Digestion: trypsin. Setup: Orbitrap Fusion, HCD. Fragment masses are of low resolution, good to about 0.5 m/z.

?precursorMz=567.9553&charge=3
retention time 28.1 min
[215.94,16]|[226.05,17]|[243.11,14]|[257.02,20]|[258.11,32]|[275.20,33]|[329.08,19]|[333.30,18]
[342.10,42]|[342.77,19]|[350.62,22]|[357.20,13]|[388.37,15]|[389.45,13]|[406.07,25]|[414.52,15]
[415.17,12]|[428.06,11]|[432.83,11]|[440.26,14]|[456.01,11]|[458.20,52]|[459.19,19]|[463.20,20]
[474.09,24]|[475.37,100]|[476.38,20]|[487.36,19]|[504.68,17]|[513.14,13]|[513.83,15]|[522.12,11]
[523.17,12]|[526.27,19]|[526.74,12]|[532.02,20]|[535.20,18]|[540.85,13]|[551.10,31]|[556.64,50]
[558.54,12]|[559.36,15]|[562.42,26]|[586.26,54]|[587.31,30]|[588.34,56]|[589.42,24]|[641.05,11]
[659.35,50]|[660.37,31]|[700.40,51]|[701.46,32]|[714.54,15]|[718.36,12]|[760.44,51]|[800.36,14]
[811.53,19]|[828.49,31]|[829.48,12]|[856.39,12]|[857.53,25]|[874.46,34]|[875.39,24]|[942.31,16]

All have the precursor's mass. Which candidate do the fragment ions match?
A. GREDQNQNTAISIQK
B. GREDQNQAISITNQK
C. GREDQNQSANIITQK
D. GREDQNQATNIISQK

It is A, GREDQNQNTAISIQK.

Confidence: secure, 99%
Peaks accounted for: y(2) = 275.20; b(6)++ = 350.62; y(3) = 388.37; b(7)++ = 415.17; b(4) = 458.20; b(4) isotope = 459.19; y(4) = 475.37; y(4) isotope = 476.38; b(5) = 586.26; y(5) = 588.34; y(5) isotope = 589.42; y(6) = 659.35; b(6) = 700.40; b(13)++ = 714.54; y(7) = 760.44; b(7) = 828.49; b(7) isotope = 829.48; y(8) = 874.46; y(8) isotope = 875.39; b(8) = 942.31